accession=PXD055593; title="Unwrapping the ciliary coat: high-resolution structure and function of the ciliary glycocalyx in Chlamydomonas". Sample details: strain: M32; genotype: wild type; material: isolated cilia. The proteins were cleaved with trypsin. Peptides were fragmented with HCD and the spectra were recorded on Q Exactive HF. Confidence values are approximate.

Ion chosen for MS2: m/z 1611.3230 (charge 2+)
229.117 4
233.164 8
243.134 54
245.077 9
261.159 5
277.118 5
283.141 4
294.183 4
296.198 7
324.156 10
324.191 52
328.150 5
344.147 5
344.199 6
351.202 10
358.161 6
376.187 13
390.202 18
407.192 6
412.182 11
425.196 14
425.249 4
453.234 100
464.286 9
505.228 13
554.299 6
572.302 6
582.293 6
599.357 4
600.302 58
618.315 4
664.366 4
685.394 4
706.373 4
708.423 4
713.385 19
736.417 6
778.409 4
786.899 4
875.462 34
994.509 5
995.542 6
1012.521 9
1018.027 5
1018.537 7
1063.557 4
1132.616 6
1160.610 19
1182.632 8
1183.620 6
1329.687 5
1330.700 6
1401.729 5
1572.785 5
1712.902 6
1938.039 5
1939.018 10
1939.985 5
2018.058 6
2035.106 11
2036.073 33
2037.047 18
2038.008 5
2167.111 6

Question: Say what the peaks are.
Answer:
  294.183 y2 +FK
  351.202 y3 +G
  464.286 y4 +I
  664.366 y6 +AE
  778.409 y7 +N
  875.462 y8 +P
  1012.521 y9 +H
  1182.632 y11 +GL
  1329.687 y12 +F
  1018.027 y19^2+
  324.191 b3 +(pyro)-QVL
  453.234 b4 +E
  600.302 b5 +F
  713.385 b6 +I
  994.509 y9-18
  582.293 b5-18
  296.198 a3
  685.394 a6
  229.117 internal ID
  233.164 internal FI-28
  243.134 internal LE
  245.077 internal DE
  261.159 internal FI
  277.118 internal EF
  283.141 internal PNA
  324.156 internal PPE
  328.150 internal PET
  344.147 internal DEV
  358.161 internal IDE
  376.187 internal FID
  390.202 internal LEF
  412.182 internal PNAE
  505.228 internal EFID
  599.357 internal PLAFGL
  1018.537 y19^2+ M+1
  1330.700 y12 M+1

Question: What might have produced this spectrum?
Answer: (pyro)-QVLEFIDEVMPPETPLAFGLHPNAEIGFK
Conf.: 99%
Close rivals: none